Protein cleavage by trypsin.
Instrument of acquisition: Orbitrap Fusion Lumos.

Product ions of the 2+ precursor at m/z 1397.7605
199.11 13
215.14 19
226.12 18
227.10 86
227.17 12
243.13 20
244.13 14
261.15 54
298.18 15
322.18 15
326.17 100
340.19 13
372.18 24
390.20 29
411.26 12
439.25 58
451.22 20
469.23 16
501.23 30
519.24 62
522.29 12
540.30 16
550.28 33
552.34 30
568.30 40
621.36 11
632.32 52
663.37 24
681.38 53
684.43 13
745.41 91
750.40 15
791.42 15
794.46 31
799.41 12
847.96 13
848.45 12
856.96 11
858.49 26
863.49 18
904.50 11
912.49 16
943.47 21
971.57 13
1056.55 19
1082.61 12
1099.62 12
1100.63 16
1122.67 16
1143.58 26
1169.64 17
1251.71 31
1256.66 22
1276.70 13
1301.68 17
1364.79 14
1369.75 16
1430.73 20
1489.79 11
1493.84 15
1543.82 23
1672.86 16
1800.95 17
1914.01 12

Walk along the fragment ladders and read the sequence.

A precursor at m/z 1397.7605 with charge 2+ means a neutral mass of 2793.506 Da.

y ions in order from the C-terminus, measured from water plus a proton (19.018):
y2 261.15: +242.13 = a gap that fits E + L/I, or K + N (order open)
y3 390.20: +129.05 = E
y4 519.24: +129.04 = E
y5 632.32: +113.08 = L/I
y6 745.41: +113.09 = L/I
y7 858.49: +113.08 = L/I
y8 971.57: +113.08 = L/I
y9 1099.62: +128.05 = Q
y11 1301.68: +202.06 = a gap that fits A + M, or D + S (order open)
y12 1430.73: +129.05 = E
y13 1543.82: +113.09 = L/I
y14 1672.86: +129.04 = E
y15 1800.95: +128.09 = K
Beyond the last y ion, up to the whole peptide (MH+): 993.56 = a stretch of undetermined residues

b series, read from the N-terminus, beginning at a proton (1.007):
b2 243.13: +242.12 = a gap that fits E + L/I, or K + N (order open)
b3 340.19: +97.06 = P
b4 469.23: +129.04 = E
b5 568.30: +99.07 = V
b6 681.38: +113.08 = L/I
b7 794.46: +113.08 = L/I
b(n) 1122.67: +328.21 = a stretch of undetermined residues
b(n) 1251.71: +129.04 = E
b(n) 1364.79: +113.08 = L/I
b(n) 1493.84: +129.05 = E

b 794.46 plus y 1800.95 differs from the neutral mass plus two protons by 200.11 = a gap that fits L/I + S, or T + V (order open)

That gives [242.12]PEVLL[200.11]KELE[202.06]QLLLLEE[242.13]; these steps do not settle the rest. Leu and Ile weigh the same, so both are written L.

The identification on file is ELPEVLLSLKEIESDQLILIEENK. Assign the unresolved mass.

242.12 Da is EL, whose residues add up to 242.127.
200.11 Da is SL, whose residues add up to 200.116.
202.06 Da is SD, whose residues add up to 202.059.
242.13 Da is NK, whose residues add up to 242.138.
The whole peptide comes to 2793.526 Da, against 2793.506 measured.

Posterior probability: 99%
What each peak is: internal PE-CO = 199.11 | a2 = 215.14 | internal PE = 227.10 | internal LL = 227.17 | b2 = 243.13 | y2-NH3 = 244.13 | y2 = 261.15 | b3-H2O = 322.18 | internal PEV = 326.17 | b3 = 340.19 | y3-H2O = 372.18 | y3 = 390.20 | internal LPEV = 439.25 | b4-H2O = 451.22 | b4 = 469.23 | y4-H2O = 501.23 | y4 = 519.24 | a5 = 540.30 | b5-H2O = 550.28 | internal PEVLL = 552.34 | b5 = 568.30 | y5 = 632.32 | b6-H2O = 663.37 | b6 = 681.38 | y6 = 745.41 | b7 = 794.46 | b15++ = 848.45 | y7 = 858.49 | b8-H2O = 863.49 | b16++ = 912.49 | y8 = 971.57 | y9-NH3 = 1082.61 | y9 = 1099.62 | y9 M+1 = 1100.63 | b10 = 1122.67 | b11 = 1251.71 | y22++ = 1276.70 | y11 = 1301.68 | b12 = 1364.79 | y12 = 1430.73 | b13 = 1493.84 | y13 = 1543.82 | y14 = 1672.86 | y15 = 1800.95